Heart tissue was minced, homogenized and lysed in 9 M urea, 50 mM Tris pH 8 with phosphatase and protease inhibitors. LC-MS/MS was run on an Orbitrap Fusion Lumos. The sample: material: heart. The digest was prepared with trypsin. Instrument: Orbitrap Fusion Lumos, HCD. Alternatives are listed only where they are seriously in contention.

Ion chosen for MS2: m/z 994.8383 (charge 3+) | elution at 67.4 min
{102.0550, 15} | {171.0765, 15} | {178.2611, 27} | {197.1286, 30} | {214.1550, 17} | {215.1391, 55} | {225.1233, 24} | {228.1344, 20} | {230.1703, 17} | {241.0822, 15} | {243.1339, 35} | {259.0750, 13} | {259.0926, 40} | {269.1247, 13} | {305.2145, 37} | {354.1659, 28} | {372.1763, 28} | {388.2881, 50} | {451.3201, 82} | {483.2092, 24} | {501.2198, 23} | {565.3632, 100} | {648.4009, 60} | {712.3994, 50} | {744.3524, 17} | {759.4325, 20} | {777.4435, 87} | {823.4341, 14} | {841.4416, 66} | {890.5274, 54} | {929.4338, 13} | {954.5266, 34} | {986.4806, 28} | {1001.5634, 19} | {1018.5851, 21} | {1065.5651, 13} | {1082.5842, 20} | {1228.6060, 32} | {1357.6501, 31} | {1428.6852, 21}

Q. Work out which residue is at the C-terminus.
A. Lysine (K).

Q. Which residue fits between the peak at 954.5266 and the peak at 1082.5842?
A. For a gap of 128.0576, the match is glutamine (Q), with residue mass 128.0586.

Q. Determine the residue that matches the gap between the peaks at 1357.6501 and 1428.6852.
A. The match is alanine (A): gap 71.0351, residue mass 71.0371.

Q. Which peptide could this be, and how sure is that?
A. ELEEISERLEEAGGATSVQIEM[Oxidation]NK[TMTpro], 99%

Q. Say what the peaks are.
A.
ion	m/z
a1+	102.0550
a2+	215.1391
b2-H2O+	225.1233
internal VQ	228.1344
internal EE-H2O	241.0822
b2+	243.1339
internal EE	259.0926
intact tag	305.2145
b3-H2O+	354.1659
b3+	372.1763
y1+	451.3201
b4-H2O+	483.2092
b4+	501.2198
y2+	565.3632
y3-CH4SO+	648.4009
y3+	712.3994
y4-CH4SO+	777.4435
y4-H2O+	823.4341
y4+	841.4416
y5-CH4SO+	890.5274
y5+	954.5266
b8+	986.4806
y6-CH4SO+	1018.5851
y6-NH3+	1065.5651
y6+	1082.5842
b10+	1228.6060
b11+	1357.6501
b12+	1428.6852

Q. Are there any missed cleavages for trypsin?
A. 1 missed: after R8.

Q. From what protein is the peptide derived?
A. Myosin-6 (Myh6, Q02566), residues 1144 to 1167; number of other genes with the same peptide: 1.